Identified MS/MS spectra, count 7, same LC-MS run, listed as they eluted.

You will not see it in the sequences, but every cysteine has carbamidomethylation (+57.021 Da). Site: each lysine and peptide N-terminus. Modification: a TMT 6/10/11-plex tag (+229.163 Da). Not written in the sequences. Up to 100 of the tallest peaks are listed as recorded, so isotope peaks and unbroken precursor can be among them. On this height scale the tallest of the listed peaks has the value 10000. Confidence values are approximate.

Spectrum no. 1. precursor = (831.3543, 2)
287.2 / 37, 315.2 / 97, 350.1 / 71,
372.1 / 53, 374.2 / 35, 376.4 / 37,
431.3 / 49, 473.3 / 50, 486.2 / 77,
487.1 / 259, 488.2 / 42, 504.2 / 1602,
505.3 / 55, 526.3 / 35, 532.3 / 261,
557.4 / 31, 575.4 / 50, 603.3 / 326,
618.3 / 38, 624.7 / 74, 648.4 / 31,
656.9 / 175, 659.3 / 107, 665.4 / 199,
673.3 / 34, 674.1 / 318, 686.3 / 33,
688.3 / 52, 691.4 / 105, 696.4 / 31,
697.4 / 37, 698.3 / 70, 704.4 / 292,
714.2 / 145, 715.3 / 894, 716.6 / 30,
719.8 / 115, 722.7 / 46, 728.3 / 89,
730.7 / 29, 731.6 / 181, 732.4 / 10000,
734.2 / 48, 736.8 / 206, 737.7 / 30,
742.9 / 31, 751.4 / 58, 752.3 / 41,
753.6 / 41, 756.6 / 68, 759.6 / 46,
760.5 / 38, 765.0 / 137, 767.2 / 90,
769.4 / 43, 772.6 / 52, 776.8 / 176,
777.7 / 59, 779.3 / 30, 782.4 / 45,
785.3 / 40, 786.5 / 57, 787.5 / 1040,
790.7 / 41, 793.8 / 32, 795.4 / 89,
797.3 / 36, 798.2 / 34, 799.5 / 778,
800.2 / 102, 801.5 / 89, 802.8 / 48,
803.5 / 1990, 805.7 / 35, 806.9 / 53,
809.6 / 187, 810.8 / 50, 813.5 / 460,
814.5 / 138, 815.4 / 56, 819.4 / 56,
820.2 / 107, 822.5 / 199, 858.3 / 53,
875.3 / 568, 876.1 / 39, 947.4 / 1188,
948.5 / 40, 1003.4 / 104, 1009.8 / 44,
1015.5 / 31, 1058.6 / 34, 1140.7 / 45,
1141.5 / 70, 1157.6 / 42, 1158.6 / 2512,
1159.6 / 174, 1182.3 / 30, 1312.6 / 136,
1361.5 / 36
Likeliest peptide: AGDWQCPNPGCGN, 90%
Share of listed intensity explained: 30%
Protein: RNA-binding protein EWS (EWSR1, Q01844)
Order not shown by the fragments: A1-Q5, P7-N8, P9-N13
Marked peaks:
* 487.1 = y5-NH3
* 488.2 = y5-NH3 isotope
* 504.2 = y5
* 505.3 = y5 isotope
* 715.3 = y7
* 787.5 = b5
* 875.3 = y8
* 876.1 = y8 isotope
* 947.4 = b6
* 948.5 = b6 isotope
* 1158.6 = b8
* 1159.6 = b8 isotope

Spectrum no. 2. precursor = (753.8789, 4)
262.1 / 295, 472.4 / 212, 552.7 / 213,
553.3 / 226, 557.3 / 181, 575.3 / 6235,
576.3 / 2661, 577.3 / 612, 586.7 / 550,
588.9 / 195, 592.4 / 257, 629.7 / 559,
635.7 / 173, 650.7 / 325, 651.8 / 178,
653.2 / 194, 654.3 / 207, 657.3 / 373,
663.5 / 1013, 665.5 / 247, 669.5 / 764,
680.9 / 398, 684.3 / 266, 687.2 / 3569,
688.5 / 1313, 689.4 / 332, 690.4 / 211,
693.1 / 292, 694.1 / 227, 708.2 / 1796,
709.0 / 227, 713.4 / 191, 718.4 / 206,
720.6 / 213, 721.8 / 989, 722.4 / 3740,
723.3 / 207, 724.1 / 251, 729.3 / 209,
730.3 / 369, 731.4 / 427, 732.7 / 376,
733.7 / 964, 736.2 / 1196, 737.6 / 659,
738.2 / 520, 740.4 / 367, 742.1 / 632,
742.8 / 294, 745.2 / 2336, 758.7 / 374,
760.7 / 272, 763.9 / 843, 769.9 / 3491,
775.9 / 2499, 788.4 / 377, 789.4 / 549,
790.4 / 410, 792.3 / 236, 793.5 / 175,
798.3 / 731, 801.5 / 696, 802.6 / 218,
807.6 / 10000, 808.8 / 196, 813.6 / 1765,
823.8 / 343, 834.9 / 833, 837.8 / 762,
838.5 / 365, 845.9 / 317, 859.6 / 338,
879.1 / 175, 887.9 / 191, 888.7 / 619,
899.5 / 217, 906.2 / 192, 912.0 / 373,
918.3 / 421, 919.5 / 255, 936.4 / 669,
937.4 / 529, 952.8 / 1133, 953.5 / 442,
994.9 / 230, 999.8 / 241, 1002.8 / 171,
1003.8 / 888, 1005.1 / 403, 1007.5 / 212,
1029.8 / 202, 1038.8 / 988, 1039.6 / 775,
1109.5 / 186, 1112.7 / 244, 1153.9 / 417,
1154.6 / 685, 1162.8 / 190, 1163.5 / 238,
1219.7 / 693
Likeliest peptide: IKDDGPSQSESATETAM[Oxidation]TLPSESR as its M+1 isotope, 98%
Share of listed intensity explained: 21%
Protein: Leucine-rich repeat-containing protein 40 (LRRC40, Q9H9A6)
Order not shown by the fragments: I1-S9, E10-E14, P20-E22, S23-R24
Marked peaks:
* 262.1 = y2
* 575.3 = y5
* 576.3 = y5 isotope
* 688.5 = y6
* 689.4 = y6 isotope
* 789.4 = y7
* 813.6 = y15 2+
* 936.4 = y8
* 952.8 = b14 2+
* 1007.5 = y9
* 1038.8 = b16 2+

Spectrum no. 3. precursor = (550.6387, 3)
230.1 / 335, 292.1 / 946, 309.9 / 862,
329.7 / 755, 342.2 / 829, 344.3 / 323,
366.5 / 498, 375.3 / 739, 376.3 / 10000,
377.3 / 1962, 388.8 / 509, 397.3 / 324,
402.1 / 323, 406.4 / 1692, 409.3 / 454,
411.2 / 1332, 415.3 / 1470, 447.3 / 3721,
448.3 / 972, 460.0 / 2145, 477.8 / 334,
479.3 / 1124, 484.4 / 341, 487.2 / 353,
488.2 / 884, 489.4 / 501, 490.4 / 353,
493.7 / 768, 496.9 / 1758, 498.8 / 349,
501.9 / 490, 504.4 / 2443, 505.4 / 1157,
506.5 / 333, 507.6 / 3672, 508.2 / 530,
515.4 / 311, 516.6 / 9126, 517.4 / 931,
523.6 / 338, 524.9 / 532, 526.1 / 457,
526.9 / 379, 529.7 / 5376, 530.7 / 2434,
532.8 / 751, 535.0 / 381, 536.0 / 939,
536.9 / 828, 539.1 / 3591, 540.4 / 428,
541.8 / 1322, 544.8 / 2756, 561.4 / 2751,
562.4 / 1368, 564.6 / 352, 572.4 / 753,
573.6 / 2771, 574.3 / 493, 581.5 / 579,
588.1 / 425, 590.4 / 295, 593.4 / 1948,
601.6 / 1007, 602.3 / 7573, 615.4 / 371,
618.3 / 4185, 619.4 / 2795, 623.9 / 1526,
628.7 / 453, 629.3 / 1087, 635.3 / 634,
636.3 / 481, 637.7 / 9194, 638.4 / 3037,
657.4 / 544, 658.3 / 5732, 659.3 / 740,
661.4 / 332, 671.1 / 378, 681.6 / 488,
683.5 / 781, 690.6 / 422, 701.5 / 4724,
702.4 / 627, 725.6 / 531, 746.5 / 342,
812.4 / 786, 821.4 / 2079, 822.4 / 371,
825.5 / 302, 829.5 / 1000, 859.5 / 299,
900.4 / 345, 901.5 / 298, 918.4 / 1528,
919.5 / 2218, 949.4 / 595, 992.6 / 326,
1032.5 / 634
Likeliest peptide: EFEPDAIGGGAK as its M+1 isotope, 99%
Share of listed intensity explained: 42%
Protein: Sec1 family domain-containing protein 2 (SCFD2, Q8WU76)
Order not shown by the fragments: E1-F2, P4-A6
Marked peaks:
* 309.9 = y5 2+
* 376.3 = y1
* 377.3 = y1 isotope
* 447.3 = y2
* 448.3 = y2 isotope
* 460.0 = b6 2+
* 504.4 = y3
* 507.6 = y9 2+ or b7-H2O 2+
* 516.6 = b7 2+
* 544.8 = b8 2+
* 561.4 = y4
* 562.4 = y4 isotope
* 572.4 = y10 2+
* 573.6 = b9 2+
* 618.3 = y5
* 635.3 = b3
* 637.7 = b11 2+
* 829.5 = b5-H2O
* 918.4 = b6

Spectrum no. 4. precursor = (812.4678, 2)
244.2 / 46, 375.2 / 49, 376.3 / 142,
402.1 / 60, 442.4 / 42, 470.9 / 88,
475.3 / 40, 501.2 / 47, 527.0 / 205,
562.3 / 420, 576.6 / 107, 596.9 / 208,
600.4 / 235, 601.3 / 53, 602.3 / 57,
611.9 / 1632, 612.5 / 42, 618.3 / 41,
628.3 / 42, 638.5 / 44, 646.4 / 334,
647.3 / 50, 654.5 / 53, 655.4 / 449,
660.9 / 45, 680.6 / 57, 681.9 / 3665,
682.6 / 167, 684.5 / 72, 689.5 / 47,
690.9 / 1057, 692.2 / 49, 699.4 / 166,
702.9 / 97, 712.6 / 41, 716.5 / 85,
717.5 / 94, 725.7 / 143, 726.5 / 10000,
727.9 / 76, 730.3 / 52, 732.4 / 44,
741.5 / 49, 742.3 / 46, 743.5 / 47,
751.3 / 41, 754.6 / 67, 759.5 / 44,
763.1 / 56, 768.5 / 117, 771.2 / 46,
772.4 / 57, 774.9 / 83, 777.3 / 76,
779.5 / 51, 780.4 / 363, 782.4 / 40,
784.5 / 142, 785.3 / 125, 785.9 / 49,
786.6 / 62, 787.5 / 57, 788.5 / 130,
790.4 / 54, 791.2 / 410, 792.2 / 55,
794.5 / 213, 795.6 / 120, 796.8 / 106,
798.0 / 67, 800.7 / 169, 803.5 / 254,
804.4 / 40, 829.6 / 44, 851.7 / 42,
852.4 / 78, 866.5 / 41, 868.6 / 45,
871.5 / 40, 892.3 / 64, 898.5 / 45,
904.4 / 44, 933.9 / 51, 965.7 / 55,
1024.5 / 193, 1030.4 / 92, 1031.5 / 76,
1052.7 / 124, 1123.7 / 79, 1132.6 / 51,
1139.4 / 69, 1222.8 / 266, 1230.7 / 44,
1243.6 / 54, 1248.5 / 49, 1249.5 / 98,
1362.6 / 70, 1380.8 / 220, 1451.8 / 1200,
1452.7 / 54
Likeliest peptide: LASVPAGGAVAVSAAPG, 90%
Share of listed intensity explained: 18%
Protein: Large ribosomal subunit protein P2 (RPLP2, P05387)
Order not shown by the fragments: L1-V4, P5-V12, S13-A14, P16-G17
Marked peaks:
* 600.4 = b4
* 601.3 = b4 isotope
* 611.9 = b12 2+
* 690.9 = b14 2+
* 803.5 = precursor-H2O 2+
* 1222.8 = b12
* 1380.8 = b14
* 1451.8 = b15
* 1452.7 = b15 isotope

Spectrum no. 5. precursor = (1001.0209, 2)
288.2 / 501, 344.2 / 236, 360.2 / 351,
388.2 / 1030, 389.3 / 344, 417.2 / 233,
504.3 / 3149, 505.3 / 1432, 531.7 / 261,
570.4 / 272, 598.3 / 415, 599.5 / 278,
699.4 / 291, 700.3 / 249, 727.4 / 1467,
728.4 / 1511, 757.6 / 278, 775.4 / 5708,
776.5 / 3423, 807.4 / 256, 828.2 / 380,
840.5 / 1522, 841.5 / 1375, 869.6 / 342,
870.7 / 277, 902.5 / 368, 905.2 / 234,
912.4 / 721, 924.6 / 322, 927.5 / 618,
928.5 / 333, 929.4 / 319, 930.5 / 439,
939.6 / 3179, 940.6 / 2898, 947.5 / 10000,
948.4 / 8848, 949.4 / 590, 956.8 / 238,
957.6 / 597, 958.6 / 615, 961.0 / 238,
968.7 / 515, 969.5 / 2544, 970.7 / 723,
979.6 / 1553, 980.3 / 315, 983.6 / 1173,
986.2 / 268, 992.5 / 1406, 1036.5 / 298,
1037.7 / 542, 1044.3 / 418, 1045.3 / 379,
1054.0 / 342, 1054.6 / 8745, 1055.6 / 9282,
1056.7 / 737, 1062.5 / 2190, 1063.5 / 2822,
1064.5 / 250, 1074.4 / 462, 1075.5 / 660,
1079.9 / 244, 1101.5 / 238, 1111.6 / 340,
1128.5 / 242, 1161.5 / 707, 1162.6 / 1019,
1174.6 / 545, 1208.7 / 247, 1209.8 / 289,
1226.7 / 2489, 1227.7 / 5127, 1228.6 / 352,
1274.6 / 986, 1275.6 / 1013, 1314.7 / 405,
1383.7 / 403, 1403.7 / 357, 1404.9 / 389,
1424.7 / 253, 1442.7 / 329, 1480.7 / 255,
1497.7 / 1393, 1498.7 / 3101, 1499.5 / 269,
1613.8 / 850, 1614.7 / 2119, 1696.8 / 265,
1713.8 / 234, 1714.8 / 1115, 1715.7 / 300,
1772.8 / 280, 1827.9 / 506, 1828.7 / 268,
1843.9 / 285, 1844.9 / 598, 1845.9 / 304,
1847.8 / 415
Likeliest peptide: GTPLELVN[Deamidated]GDGVDSEIR, 99%
Share of listed intensity explained: 49%
Protein: Phosphatidylinositol 4-kinase beta (PI4KB, Q9UBF8)
Order not shown by the fragments: P3-L4, G11-D13, I16-R17
Marked peaks:
* 288.2 = y2
* 360.2 = a2
* 388.2 = b2
* 389.3 = b2 isotope
* 417.2 = y3
* 504.3 = y4
* 505.3 = y4 isotope
* 570.4 = a4
* 598.3 = b4
* 699.4 = a5
* 727.4 = b5
* 775.4 = y7
* 776.5 = y7 isotope
* 807.4 = y15 2+
* 840.5 = b6
* 930.5 = y9-NH3
* 939.6 = b7
* 947.5 = y9
* 1036.5 = b8-H2O
* 1037.7 = b8-NH3
* 1054.6 = b8
* 1062.5 = y10
* 1111.6 = b9
* 1161.5 = y11
* 1208.7 = b10-H2O
* 1226.7 = b10
* 1274.6 = y12
* 1403.7 = y13
* 1404.9 = y13 isotope
* 1480.7 = b13-NH3
* 1497.7 = b13
* 1498.7 = y14-H2O
* 1613.8 = y15
* 1713.8 = b15
* 1714.8 = y16
* 1715.7 = y16 isotope

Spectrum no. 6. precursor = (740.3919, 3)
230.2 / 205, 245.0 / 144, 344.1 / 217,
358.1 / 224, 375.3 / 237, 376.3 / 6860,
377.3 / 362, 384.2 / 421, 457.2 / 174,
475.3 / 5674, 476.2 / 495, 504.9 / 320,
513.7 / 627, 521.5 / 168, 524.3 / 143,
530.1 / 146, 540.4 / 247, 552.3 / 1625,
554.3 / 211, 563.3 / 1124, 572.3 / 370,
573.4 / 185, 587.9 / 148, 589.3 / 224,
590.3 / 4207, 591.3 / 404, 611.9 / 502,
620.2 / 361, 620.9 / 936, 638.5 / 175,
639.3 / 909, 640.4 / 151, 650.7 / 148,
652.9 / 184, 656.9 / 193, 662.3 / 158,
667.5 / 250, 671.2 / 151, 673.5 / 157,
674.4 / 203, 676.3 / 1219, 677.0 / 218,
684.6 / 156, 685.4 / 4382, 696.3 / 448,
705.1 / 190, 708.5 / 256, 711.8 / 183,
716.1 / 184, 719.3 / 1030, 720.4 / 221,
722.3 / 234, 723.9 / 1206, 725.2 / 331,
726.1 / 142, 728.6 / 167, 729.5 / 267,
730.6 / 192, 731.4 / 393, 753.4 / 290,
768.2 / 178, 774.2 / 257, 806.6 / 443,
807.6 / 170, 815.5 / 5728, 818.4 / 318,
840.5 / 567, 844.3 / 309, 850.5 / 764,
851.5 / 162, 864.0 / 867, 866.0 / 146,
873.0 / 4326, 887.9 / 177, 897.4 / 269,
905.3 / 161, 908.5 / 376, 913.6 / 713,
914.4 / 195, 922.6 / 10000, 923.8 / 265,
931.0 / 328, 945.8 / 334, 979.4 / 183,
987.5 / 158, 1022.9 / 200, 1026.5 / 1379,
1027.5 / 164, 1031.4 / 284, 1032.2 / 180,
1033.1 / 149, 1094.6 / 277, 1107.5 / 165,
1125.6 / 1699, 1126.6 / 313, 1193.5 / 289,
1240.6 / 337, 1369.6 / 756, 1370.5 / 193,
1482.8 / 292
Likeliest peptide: PGPASGGSGEVDELFDVK, 99%
Share of listed intensity explained: 81%
Protein: Coatomer subunit epsilon (COPE, O14579)
Order not shown by the fragments: P1-G2, P3-A4
Marked peaks:
* 376.3 = y1
* 377.3 = y1 isotope
* 384.2 = b2
* 475.3 = y2
* 476.2 = y2 isotope
* 513.7 = b10 2+
* 552.3 = b4
* 554.3 = b11-H2O 2+
* 563.3 = b11 2+
* 572.3 = y3-H2O
* 573.4 = y3-H2O isotope
* 590.3 = y3
* 591.3 = y3 isotope
* 611.9 = b12-H2O 2+
* 620.9 = b12 2+
* 639.3 = b5
* 640.4 = b5 isotope
* 676.3 = b13-H2O 2+
* 685.4 = b13 2+
* 696.3 = b6
* 719.3 = y4-H2O
* 753.4 = b7
* 815.5 = b15 2+
* 840.5 = b8
* 850.5 = y5
* 851.5 = y5 isotope
* 864.0 = b16-H2O 2+
* 873.0 = b16 2+
* 897.4 = b9
* 922.6 = b17 2+
* 1026.5 = b10
* 1027.5 = b10 isotope
* 1094.6 = y7
* 1125.6 = b11
* 1126.6 = b11 isotope
* 1193.5 = y8
* 1240.6 = b12
* 1369.6 = b13
* 1370.5 = b13 isotope
* 1482.8 = b14

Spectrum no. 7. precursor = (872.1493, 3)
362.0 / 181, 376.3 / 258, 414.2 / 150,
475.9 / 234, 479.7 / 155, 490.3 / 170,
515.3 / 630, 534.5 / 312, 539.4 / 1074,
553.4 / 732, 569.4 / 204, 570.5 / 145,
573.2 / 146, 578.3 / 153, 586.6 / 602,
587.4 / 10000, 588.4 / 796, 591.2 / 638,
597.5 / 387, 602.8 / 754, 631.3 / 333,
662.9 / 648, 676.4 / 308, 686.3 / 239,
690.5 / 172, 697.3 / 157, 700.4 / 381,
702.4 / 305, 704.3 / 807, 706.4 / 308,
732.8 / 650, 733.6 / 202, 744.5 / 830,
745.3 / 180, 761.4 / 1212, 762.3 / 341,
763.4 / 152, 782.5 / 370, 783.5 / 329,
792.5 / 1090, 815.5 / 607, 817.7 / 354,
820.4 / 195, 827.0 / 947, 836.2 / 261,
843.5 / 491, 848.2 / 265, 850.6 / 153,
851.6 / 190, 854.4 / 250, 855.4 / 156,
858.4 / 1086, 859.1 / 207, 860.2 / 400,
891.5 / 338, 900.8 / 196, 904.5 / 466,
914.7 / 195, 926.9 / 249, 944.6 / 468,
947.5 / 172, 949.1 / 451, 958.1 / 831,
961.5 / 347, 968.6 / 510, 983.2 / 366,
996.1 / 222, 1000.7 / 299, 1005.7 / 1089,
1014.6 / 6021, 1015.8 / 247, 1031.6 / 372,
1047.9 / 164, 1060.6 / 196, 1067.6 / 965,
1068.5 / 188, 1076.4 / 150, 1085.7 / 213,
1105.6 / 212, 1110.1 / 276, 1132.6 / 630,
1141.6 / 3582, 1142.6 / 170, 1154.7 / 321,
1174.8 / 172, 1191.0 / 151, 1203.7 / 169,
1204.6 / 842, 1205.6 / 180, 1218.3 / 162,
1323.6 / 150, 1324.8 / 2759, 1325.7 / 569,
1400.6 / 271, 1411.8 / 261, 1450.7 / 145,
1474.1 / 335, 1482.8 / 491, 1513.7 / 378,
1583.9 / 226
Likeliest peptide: PSTPGLSVVSGISATSEDIPNK, 99%
Share of listed intensity explained: 54%
Protein: GTPase-activating protein and VPS9 domain-containing protein 1 (GAPVD1, Q14C86)
Order not shown by the fragments: P1-T3, P4-L6, S7-V8, P20-N21
Marked peaks:
* 376.3 = y1
* 515.3 = b3
* 569.4 = y3-H2O
* 587.4 = y3
* 588.4 = y3 isotope
* 662.9 = b12 2+
* 700.4 = y4
* 702.4 = y11 2+
* 706.4 = b13 2+
* 782.5 = b6
* 792.5 = b15 2+
* 815.5 = y5
* 827.0 = b16-H2O 2+
* 944.6 = y6
* 958.1 = b18 2+
* 968.6 = b8
* 1005.7 = b19-H2O 2+
* 1014.6 = b19 2+
* 1031.6 = y7
* 1067.6 = b9
* 1068.5 = b9 isotope
* 1132.6 = y8
* 1154.7 = b10
* 1324.8 = b12
* 1325.7 = b12 isotope
* 1411.8 = b13
* 1482.8 = b14
* 1583.9 = b15

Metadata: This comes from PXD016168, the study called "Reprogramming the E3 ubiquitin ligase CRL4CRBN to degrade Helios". This sample is of Homo sapiens origin. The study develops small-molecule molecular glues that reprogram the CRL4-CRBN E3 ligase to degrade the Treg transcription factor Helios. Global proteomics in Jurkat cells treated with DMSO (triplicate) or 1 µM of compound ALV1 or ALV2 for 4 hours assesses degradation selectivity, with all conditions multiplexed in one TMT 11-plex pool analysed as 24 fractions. Urea lysis, reduction/alkylation, methanol/chloroform precipitation, LysC/trypsin digestion, TMT 11-plex labelling, high-pH reversed-phase fractionation into 24 pooled fractions; nanoLC 190 min gradient on Orbitrap Fusion Lumos. Recorded for this sample: run type: fraction series; strain: Jurkat; material: cells; health: T-cell acute lymphoblastic leukemia cell line; time: 4 hours; tmt channels: vehicle (DMSO) x3, ALV1 1 µM, ALV2 1 µM; fraction: 3. Proteins were proteolysed with trypsin. The instrument in this experiment was Orbitrap Fusion Lumos; ions were fragmented by CID. Fragments were measured at unit resolution, so match them within 0.5 m/z.